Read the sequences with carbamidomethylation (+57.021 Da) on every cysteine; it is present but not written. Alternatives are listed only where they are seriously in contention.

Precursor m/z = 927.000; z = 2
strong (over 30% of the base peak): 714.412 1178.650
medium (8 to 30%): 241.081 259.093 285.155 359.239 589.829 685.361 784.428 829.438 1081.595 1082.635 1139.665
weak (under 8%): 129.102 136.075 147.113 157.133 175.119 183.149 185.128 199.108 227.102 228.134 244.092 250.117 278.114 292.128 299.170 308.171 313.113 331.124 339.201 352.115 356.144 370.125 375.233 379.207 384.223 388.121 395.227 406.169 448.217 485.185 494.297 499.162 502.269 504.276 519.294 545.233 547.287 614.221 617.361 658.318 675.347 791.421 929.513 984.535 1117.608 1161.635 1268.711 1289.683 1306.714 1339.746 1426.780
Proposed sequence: VGINYQPPTVVPGGDLAR (0.99)
Chemical formula: C83H133N23O25; Calculated monoisotopic mass: 1851.9843 Da; Intensity explained: 53%; Cleavages seen: 9 of 17; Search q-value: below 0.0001; Organism: Danio rerio; Observed mass: 1851.985 Da
Peak identities: y1 (175.12), y3 (359.24), y7 (685.36), y8 (784.43), y10 (984.54), y11 (1081.60), y12 (1178.65), y12++ (589.83), y13 (1306.71), b4 (384.22), b5 (547.29), b6 (675.35), y12-NH3 (1161.64), y13-NH3 (1289.68), b6-NH3 (658.32), a2 (129.10), a5 (519.29), internal-PT (199.11), internal-IN (228.13), internal-NY-CO (250.12), internal-NY (278.11), internal-GIN (285.16), internal-YQ (292.13), internal-PPTV (395.23), internal-NYQ (406.17), internal-GINY (448.22), internal-PPTVV (494.30), imm Y (136.08)
Likely interfering peptide: AINESAEGPPTELTILAK (2+), giving y1 (147.11), b2 (185.13), b3 (299.17), y11 (1139.67), y12 (1268.71), y13 (1339.75), y14 (1426.78)

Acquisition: Species sampled: Danio rerio. Experimental condition: material: whole brain homogenate. The proteins were cleaved with trypsin. What were the spectra measured on? Q Exactive.